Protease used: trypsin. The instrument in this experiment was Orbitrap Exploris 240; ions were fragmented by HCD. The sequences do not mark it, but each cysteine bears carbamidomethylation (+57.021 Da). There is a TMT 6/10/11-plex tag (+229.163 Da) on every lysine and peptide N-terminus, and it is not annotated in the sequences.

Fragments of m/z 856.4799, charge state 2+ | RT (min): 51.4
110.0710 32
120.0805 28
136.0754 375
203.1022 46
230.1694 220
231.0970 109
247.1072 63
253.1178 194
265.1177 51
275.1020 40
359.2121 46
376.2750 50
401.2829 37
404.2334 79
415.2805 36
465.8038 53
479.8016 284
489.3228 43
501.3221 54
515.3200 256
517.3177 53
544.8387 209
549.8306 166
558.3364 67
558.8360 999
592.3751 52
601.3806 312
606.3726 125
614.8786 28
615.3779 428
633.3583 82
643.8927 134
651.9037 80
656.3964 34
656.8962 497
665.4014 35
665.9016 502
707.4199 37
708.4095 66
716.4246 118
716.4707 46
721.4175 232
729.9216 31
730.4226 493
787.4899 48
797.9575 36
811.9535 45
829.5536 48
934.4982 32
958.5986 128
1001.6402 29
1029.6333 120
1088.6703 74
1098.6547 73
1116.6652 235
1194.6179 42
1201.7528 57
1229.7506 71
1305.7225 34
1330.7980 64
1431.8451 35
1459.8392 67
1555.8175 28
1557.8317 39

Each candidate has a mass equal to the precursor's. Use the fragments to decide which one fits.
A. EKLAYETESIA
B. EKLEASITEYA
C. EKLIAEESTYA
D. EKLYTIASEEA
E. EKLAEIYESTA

Answer B: EKLEASITEYA.

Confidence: 0.99
Annotation: 253.1178 y2 +YA, 359.2121 b1 +E, 716.4707 b2 +K, 829.5536 b3 +L, 958.5986 b4 +E, 1029.6333 b5 +A, 515.3200 b5 2+, 1116.6652 b6 +S, 558.8360 b6 2+, 1229.7506 b7 +I, 615.3779 b7 2+, 1330.7980 b8 +T, 665.9016 b8 2+, 1459.8392 b9 +E, 730.4226 b9 2+, 811.9535 b10 2+ +Y, 1098.6547 b6-H2O, 549.8306 b6-H2O 2+, 606.3726 b7-H2O 2+, 656.8962 b8-H2O 2+, 721.4175 b9-H2O 2+, 1001.6402 a5, 1088.6703 a6, 1201.7528 a7, 1431.8451 a9, 203.1022 int(TE-CO), 231.0970 int(TE), 136.0754 Y immonium, 230.1694 whole tag